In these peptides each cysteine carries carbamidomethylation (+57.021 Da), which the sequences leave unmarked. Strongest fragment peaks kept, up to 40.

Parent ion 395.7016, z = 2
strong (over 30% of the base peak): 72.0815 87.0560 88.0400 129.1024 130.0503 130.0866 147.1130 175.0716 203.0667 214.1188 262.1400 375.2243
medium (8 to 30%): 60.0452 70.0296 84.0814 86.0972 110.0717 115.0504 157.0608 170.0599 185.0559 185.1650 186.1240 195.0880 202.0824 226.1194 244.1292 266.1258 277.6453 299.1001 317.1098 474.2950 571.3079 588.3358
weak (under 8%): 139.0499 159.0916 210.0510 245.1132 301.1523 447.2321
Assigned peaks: 262.1400 y2+ | 88.0400 imm D | 147.1130 y1+ | 375.2243 y3+ | 87.0560 imm N | 129.1024 y1-H2O+ | 130.0866 y1-NH3+ | 72.0815 imm V | 84.0814 imm K-NH3 | 86.0972 imm L/I | 474.2950 y4+ | 202.0824 b2+ | 244.1292 y2-H2O+ | 60.0452 a1+ | 185.0559 b2-NH3+ | 299.1001 b3-H2O+ | 571.3079 y5-H2O+ | 317.1098 b3+ | 245.1132 y2-NH3+
Sequences that fit:
1. SNDVIDK - very strong
Modifications: none; Formula: C32H55N9O14; Theoretical neutral mass: 789.3868 Da; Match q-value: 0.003; Source protein: Integrator complex subunit 5 (ints-5, Q9U267); Protein's organism: Caenorhabditis elegans; Neutral mass: 789.389 Da; Order not shown by the fragments: S1-N2

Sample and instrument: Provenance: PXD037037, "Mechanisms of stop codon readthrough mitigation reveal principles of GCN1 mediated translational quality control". Organisms in this study: Caenorhabditis elegans and Homo sapiens. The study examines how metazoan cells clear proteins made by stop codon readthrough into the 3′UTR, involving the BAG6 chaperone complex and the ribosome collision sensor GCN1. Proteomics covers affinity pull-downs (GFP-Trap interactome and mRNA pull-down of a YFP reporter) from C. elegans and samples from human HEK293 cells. The proteins had been digested by trypsin. Spectra were acquired by HCD fragmentation; the instrument was Q Exactive HF.